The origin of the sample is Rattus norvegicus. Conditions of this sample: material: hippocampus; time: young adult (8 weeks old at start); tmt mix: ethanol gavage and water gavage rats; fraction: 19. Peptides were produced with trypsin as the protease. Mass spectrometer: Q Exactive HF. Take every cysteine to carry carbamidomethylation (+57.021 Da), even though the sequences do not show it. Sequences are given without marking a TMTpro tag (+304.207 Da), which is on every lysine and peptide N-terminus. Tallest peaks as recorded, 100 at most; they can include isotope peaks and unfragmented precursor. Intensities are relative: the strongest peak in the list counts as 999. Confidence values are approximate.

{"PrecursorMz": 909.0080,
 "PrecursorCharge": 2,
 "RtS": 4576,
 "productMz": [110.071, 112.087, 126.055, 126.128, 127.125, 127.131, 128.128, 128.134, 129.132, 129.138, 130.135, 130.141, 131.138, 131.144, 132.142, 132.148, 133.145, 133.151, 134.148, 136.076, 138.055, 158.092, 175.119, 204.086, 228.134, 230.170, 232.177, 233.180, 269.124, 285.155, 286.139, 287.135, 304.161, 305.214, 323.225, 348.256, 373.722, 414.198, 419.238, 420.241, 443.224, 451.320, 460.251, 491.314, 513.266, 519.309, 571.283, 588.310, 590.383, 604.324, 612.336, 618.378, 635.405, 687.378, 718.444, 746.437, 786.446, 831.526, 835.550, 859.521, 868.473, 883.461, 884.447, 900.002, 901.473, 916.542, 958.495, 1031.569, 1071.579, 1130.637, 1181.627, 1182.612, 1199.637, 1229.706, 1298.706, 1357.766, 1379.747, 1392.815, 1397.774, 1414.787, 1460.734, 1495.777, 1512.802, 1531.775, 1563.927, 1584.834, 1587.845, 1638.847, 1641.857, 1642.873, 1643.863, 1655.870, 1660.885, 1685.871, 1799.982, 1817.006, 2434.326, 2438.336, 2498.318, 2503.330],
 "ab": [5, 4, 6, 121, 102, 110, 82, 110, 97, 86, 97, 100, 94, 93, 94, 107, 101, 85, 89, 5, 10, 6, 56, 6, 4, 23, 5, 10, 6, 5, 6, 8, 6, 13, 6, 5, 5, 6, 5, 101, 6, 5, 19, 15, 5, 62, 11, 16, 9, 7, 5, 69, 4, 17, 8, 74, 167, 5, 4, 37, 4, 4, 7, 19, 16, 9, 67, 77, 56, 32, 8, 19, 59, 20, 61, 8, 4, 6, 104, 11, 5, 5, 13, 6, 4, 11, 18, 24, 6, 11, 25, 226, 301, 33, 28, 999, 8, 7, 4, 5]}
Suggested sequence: DVVQLGDVVQGVER, probability 0.99
PTMs: only the fixed ones
Formula: C72[13C]7H134N20[15N]2O26
Explained intensity: 82%
Backbone bonds with an ion: 13 of 13
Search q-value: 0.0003
Measured neutral mass: 1816.001 Da
Fragment annotation: 112.087 [imm R-NH3]; 126.128 [tag reporter]; 127.125 [tag reporter]; 127.131 [tag reporter]; 128.128 [tag reporter]; 128.134 [tag reporter]; 129.132 [tag reporter]; 129.138 [tag reporter]; 130.135 [tag reporter]; 130.141 [tag reporter]; 131.138 [tag reporter]; 131.144 [tag reporter]; 132.142 [tag reporter]; 132.148 [tag reporter]; 133.145 [tag reporter]; 133.151 [tag reporter]; 134.148 [tag reporter]; 158.092 [y1-NH3]; 175.119 [y1]; 228.134 [internal VQ]; 285.155 [internal VQG]; 286.139 [internal LGD]; 287.135 [y2-NH3]; 304.161 [y2]; 305.214 [intact tag]; 414.198 [internal QLGD]; 420.241 [b1]; 443.224 [y4-NH3]; 460.251 [y4]; 491.314 [a2]; 519.309 [b2]; 571.283 [y5-NH3]; 588.310 [y5]; 590.383 [a3]; 618.378 [b3]; 687.378 [y6]; 718.444 [a4]; 746.437 [b4]; 786.446 [y7]; 831.526 [a5]; 859.521 [b5]; 883.461 [y8-H2O]; 884.447 [y8-NH3]; 900.002 [p-H2O^2]; 901.473 [y8]; 916.542 [b6]; 958.495 [y9]; 1031.569 [b7]; 1071.579 [y10]; 1130.637 [b8]; 1181.627 [y11-H2O]; 1182.612 [y11-NH3]; 1199.637 [y11]; 1229.706 [b9]; 1298.706 [y12]; 1357.766 [b10]; 1397.774 [y13]; 1414.787 [b11]; 1817.006 [p]